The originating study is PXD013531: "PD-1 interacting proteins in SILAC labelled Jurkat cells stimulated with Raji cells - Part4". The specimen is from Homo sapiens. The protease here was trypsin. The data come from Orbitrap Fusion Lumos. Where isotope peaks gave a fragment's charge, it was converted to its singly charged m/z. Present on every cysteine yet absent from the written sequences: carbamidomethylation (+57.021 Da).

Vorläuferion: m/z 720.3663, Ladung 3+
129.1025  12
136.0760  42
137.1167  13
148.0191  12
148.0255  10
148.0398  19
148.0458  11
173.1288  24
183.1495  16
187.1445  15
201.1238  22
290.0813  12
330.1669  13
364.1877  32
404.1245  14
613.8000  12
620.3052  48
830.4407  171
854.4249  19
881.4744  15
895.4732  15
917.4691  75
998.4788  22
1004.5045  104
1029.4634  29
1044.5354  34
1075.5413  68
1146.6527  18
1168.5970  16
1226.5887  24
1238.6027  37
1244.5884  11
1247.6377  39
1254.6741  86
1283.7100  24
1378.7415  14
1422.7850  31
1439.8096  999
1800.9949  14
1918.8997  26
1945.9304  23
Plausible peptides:
- CENIQK[Label:13C(6)15N(2)]PLSSVQENIQQK[Label:13C(6)15N(2)] [65%]
- anything else [35%]
Precursor neutral mass: 2158.077 Da
What each peak is: 137.1167 y1-H2O, 290.0813 b2, 404.1245 b3, 895.4732 y7, 1168.5970 y10, 1378.7415 y12